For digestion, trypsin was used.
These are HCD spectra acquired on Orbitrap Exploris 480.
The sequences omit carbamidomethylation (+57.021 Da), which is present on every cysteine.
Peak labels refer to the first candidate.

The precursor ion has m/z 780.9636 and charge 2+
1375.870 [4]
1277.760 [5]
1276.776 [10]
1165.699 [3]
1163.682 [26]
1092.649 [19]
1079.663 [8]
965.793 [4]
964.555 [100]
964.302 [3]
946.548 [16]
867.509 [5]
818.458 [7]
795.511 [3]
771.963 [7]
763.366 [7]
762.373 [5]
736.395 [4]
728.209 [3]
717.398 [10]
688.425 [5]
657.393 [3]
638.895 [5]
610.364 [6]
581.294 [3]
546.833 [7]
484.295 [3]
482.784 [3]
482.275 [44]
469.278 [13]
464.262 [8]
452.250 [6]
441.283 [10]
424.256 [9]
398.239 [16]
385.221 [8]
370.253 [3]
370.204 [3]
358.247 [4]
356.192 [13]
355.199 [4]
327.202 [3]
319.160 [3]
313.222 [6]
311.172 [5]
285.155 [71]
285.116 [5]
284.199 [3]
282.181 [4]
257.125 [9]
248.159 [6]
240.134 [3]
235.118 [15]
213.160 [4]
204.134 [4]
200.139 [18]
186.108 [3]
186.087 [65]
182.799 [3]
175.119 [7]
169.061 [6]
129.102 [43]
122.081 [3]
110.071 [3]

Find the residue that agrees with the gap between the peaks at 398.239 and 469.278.
Delta = 71.039; match: alanine (A) (residue mass 71.037).

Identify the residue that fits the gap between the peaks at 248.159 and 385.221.
Peak-to-peak difference 137.062; matches histidine (H), residue mass 137.059.

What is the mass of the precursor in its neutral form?
Neutral mass: 1559.913 Da; formula: (m/z − 1.00728) × 2.

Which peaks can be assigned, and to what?
248.159 is y2, 385.221 is y3, 482.275 is y4, 610.364 is y5, 867.509 is y8, 964.555 is y9, 482.784 is y9++, 1092.649 is y10, 546.833 is y10++, 1163.682 is y11, 1276.776 is y12, 638.895 is y12++, 688.425 is y13++, 186.087 is b2, 285.155 is b3, 398.239 is b4, 469.278 is b5, 1079.663 is b11, 657.393 is b13++, 129.102 is y1-H2O, 464.262 is y4-H2O, 946.548 is y9-H2O, 169.061 is b2-NH3, 452.250 is b5-NH3, 441.283 is a5, 771.963 is p-H2O++, 200.139 is int AK, 213.160 is int VL, 235.118 is int PH, 284.199 is int VLA, 313.222 is int LAK, 355.199 is int PGSI, 110.071 is imm H

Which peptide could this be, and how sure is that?
  GQVLAKPGSIKPHTK (0.99)

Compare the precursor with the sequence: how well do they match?
Calculated m/z: 780.9647; error: -1.4 ppm.

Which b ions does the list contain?
b2, b3, b4, b5, b11 and b13.